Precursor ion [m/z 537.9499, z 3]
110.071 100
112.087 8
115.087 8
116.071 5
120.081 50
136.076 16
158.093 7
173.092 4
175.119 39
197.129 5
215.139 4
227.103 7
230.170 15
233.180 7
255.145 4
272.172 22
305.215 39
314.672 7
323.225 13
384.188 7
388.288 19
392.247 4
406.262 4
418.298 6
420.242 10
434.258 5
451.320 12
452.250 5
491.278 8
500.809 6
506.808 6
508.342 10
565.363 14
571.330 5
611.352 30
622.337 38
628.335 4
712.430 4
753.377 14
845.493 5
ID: [+304.2071]-TTDMM[+15.9949]FGGK[+304.2071] (near certain)
Modified residues: a TMTpro tag on the N-terminus, oxidation on M5 and a TMTpro tag on K9 | Mass error: -0.9 ppm | Explained intensity: 32% | Source protein: Adenosylhomocysteinase 3 (AHCYL2, Q96HN2) | Residues: 385-393
Identified fragments:
  451.320 y1
  508.342 y2
  565.363 y3
  712.430 y4
  406.262 b1
  622.337 b3
  753.377 b4
  120.081 imm. F
  305.215 tag ion

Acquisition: In terms of species, the sample is from Homo sapiens. Sample conditions: strain: LNCaP; material: nuclear lysate. Cleavage enzyme: trypsin. The instrument was Orbitrap Exploris 480, and the fragmentation method was HCD.